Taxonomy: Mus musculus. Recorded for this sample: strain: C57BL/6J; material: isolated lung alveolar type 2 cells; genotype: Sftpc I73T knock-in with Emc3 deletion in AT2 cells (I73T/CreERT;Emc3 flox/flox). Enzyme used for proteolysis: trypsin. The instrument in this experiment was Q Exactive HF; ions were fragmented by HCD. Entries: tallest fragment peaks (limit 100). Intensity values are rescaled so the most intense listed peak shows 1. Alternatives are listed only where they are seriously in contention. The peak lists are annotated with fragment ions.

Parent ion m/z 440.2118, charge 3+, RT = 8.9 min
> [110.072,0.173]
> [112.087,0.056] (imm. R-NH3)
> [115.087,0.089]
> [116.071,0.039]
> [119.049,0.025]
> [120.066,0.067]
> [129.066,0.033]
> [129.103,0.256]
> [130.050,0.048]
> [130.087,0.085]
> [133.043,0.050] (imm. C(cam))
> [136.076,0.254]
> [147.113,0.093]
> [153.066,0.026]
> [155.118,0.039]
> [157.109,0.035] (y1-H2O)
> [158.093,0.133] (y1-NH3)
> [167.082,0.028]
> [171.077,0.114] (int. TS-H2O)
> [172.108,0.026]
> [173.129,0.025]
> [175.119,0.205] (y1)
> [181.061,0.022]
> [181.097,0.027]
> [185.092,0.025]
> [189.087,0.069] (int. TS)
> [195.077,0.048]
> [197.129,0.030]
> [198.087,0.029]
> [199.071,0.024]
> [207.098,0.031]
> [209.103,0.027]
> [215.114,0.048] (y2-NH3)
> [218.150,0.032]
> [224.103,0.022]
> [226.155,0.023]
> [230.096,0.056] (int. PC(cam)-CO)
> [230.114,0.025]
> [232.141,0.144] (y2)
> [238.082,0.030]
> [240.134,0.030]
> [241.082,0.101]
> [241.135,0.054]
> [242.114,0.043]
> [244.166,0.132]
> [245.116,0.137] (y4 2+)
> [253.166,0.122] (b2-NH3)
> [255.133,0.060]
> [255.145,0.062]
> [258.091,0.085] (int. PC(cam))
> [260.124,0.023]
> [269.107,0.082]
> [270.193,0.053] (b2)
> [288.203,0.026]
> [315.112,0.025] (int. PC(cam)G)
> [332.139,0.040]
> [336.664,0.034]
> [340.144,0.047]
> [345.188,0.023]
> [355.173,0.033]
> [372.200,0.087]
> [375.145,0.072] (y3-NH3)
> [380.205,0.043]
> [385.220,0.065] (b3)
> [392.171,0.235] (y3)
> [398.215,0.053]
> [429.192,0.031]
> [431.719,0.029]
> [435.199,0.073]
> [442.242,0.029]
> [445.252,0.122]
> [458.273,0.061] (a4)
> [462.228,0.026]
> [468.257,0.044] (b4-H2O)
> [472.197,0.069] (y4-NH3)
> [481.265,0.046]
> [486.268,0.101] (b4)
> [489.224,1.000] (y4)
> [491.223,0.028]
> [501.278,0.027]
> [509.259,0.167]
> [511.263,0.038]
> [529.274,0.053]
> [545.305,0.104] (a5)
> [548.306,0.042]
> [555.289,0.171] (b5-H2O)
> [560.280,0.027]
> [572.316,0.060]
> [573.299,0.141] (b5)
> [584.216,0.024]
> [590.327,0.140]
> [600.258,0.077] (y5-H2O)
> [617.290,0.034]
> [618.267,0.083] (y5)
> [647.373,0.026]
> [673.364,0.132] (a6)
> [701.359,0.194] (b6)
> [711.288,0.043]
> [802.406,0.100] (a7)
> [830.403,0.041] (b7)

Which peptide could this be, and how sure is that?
{"IRDTSQEPC(cam)GR": "firm, 99%"}

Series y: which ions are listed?
y1, y2, y3, y4 and y5.

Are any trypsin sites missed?
1 in total, after R2.